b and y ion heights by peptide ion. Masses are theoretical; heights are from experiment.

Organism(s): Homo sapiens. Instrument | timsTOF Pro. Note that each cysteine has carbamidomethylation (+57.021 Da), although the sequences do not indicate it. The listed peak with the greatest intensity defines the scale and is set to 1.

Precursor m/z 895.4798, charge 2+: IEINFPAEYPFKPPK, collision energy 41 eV
[341.218, 1.000] [y3+]|[356.218, 0.591] [b3+]|[470.261, 0.470] [b4+]|[617.329, 0.674] [b5+]|[713.434, 0.455] [y6+]|[714.382, 0.689] [b6+]|
[876.498, 0.424] [y7+]|[1005.540, 0.492] [y8+]|[1076.578, 0.651] [y9+]|[1077.525, 0.227] [b9+]|[1173.630, 0.500] [y10+]|[1434.742, 0.258] [y12+]

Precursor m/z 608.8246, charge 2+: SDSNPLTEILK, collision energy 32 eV
[290.098, 0.322] [b3+]|[501.194, 0.486] [b5+]|[502.324, 1.000] [y4+]|[603.371, 0.630] [y5+]|[716.455, 0.609] [y6+]|[813.508, 0.671] [y7+]|
[844.368, 0.473] [b8+]|[1014.583, 0.144] [y9+]

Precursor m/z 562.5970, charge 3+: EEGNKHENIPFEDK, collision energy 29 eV
[262.140, 0.817] [y2+]|[318.155, 0.693] [y5++]|[391.182, 0.458] [y3+]|[431.719, 0.784] [y7++]|[469.702, 1.000] [b8++]|[538.251, 0.726] [y4+]|
[558.252, 0.078] [b5+]|[635.304, 0.608] [y5+]|[714.349, 0.641] [y12++]|[748.388, 0.444] [y6+]|[862.430, 0.608] [y7+]|[938.396, 0.333] [b8+]|
[991.473, 0.811] [y8+]|[1051.480, 0.523] [b9+]|[1128.532, 0.523] [y9+]

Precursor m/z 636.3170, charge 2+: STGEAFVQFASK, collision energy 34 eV
[375.151, 0.490] [b4+]|[446.188, 0.621] [b5+]|[452.250, 0.616] [y4+]|[580.309, 0.226] [y5+]|[593.257, 0.600] [b6+]|[679.377, 0.895] [y6+]|
[826.446, 0.826] [y7+]|[897.483, 0.579] [y8+]|[1026.526, 0.332] [y9+]|[1083.547, 1.000] [y10+]|[1184.595, 0.426] [y11+]

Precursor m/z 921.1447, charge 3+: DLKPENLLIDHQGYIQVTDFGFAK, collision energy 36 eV
[229.118, 0.887] [b2+]|[569.308, 0.645] [y5+]|[708.878, 0.774] [b12++]|[785.383, 0.387] [y7+]|[863.415, 0.645] [y15++]|[875.462, 0.758] [b15++]|
[884.451, 0.774] [y8+]|[919.957, 0.548] [y16++]|[1012.510, 0.436] [y9+]|[1039.549, 0.323] [b18++]|[1125.594, 0.911] [y10+]|[1151.631, 1.000] [b10+]|
[1154.584, 0.895] [y20++]|[1203.110, 0.645] [y21++]

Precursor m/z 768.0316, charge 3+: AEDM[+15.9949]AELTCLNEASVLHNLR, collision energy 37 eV
[316.114, 0.377] [b3+]|[402.246, 0.719] [y3+]|[463.149, 0.932] [b4+]|[534.186, 0.609] [b5+]|[539.305, 0.452] [y4+]|[633.352, 0.719] [y11++]|
[652.389, 0.699] [y5+]|[663.229, 0.466] [b6+]|[751.457, 0.623] [y6+]|[763.891, 0.747] [y13++]|[776.313, 0.315] [b7+]|[820.433, 0.568] [y14++]|
[838.489, 0.466] [y7+]|[884.954, 0.767] [y15++]|[909.526, 0.384] [y8+]|[920.473, 0.397] [y16++]|[993.990, 0.466] [y17++]|[1038.569, 0.205] [y9+]|
[1051.504, 1.000] [y18++]|[1152.612, 0.493] [y10+]|[1265.696, 0.171] [y11+]